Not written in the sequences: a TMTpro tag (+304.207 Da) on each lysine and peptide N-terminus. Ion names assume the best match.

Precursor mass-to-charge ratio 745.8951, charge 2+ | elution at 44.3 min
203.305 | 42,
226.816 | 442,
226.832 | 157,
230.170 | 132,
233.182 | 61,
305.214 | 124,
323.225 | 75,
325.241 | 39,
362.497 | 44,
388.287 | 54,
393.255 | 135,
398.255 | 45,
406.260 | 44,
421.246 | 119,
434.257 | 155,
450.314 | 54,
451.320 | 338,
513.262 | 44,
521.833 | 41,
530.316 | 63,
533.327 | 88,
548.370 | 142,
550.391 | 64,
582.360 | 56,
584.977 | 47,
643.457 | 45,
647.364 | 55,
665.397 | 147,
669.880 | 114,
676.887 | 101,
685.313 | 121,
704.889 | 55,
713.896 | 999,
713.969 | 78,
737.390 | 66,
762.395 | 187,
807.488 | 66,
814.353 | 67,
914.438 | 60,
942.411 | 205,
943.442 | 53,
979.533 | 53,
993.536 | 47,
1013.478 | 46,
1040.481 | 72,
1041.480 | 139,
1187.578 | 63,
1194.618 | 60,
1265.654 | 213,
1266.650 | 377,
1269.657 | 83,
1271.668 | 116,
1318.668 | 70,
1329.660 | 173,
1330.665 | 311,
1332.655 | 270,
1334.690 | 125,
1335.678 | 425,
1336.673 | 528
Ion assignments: 451.32 is y1 +K | 582.36 is y2 +M | 434.26 is b1 +E | 533.33 is b2 +V | 647.36 is b3 +N | 762.40 is b4 +D | 665.40 is y3-CH4SO | 993.54 is y6-CH4SO | 406.26 is a1 | 713.90 is p-CH4SO^2+ | 305.21 is tag ion
Suggested sequence: EVNDM(+15.99)MK, good
Calculated monoisotopic mass: 1489.7766 Da | Matched intensity: 27% | Bonds covered: 6 of 6 | From protein: Uncharacterized protein (Bd2737, Q6MJN5)

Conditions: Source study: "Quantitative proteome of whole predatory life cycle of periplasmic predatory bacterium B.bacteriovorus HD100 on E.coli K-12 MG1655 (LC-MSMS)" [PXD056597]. Origin (species): Bdellovibrio bacteriovorus HD100. Experimental condition: strain: HD100 and K-12 MG1655; material: cell pellet; genotype: wild type; medium: Ca/HEPES buffer. Proteolysis was carried out with trypsin. Acquisition was done on Orbitrap Fusion Lumos.